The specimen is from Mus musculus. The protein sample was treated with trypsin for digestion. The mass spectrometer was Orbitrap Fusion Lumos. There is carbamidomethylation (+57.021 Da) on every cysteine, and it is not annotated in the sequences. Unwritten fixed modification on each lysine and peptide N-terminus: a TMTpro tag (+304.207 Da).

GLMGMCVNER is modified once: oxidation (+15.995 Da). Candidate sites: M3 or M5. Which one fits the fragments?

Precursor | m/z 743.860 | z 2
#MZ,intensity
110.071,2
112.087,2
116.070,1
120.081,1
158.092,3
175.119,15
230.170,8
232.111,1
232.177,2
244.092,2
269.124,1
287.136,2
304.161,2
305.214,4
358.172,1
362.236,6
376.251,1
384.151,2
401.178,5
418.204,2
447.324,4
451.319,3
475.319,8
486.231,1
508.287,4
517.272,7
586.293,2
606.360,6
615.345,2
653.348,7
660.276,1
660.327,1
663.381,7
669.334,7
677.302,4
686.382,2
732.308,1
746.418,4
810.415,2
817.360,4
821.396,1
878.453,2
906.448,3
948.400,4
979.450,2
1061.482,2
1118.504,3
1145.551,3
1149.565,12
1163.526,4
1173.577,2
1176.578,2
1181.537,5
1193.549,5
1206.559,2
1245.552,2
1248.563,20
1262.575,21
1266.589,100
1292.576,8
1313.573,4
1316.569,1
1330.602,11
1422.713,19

b3 at 606.360 and b4 at 663.381 can be matched with the modification on M5, but not with it on M3. The site turns out to be M5: GLMGM(ox)CVNER.

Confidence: 0.99
Ion assignments: 175.119 y1, 475.319 b2, 663.381 b4, 517.272 y4, 606.360 b3, 362.236 b1, 401.178 y3-17, 305.214 whole tag, 817.360 y7-64, 677.302 y5, 447.324 a2, 746.418 b5-64, 948.400 y8-64, 158.092 y1-17, 906.448 b6-64, 418.204 y3, 304.161 y2, 1061.482 y9-64, 810.415 b5, 287.136 y2-17, 112.087 imm. R-17, 660.276 y5-17